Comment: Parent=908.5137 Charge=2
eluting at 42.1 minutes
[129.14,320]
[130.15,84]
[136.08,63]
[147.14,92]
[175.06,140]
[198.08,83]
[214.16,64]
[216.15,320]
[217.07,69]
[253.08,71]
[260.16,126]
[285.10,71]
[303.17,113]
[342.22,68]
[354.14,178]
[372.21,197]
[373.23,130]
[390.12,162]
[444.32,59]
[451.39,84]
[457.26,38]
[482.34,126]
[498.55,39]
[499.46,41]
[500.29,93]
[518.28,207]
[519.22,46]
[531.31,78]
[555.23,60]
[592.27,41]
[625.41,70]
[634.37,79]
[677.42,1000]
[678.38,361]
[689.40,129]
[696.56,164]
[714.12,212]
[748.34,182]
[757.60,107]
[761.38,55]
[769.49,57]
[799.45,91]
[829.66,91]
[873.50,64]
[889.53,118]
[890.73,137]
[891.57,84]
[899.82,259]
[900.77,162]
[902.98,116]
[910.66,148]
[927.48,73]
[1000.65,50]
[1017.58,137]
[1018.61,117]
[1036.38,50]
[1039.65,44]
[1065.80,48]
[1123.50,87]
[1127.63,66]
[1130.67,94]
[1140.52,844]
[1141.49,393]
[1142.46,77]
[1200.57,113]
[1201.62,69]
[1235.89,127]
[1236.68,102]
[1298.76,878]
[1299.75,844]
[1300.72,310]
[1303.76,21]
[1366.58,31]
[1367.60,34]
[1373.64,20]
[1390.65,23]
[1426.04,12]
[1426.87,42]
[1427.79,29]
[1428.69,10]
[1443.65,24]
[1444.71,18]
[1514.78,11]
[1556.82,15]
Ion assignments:
- y1-H2O, 129.14
- y1, 147.14
- b3-H2O, 198.08
- b3, 216.15
- y2, 260.16
- b4-H2O, 285.10
- b4, 303.17
- b5-H2O, 372.21
- y3, 373.23
- b5, 390.12
- y4, 444.32
- b6-H2O or y10-H2O++, 500.29
- b6, 518.28
- b6 isotope, 519.22
- y5, 531.31
- y7, 689.40
- y14++, 714.12
- y15++, 757.60
- b9, 799.45
- y17++, 829.66
- y9, 889.53
- prec-H2O++, 899.82
- b10, 927.48
- y10-NH3, 1000.65
- y10, 1017.58
- b12, 1127.63
- y11, 1130.67
- y13, 1298.76
- y13 isotope, 1299.75
- y14, 1426.87
- y14 isotope, 1427.79
- b16, 1443.65
- b16 isotope, 1444.71
- b17, 1556.82
Match: ASGSSKPAIQSISASALLK (prob. 99%)
Modified residues: none
Elemental formula: C78H138N22O27
Theoretical neutral mass: 1815.0102 Da
Mass error: +1.5 ppm
Matched intensity: 46%
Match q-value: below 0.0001
Protein's organism: Mus musculus
Measured neutral mass: 1815.013 Da
Stretches of unproven order: A1-S2, P7-A8, S11-I12, S13-A14

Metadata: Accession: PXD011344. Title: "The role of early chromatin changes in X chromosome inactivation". Sample organism: Mus musculus. Digest: trypsin. Instrument: Orbitrap Fusion, HCD. Fragment masses are of low resolution, good to about 0.5 m/z.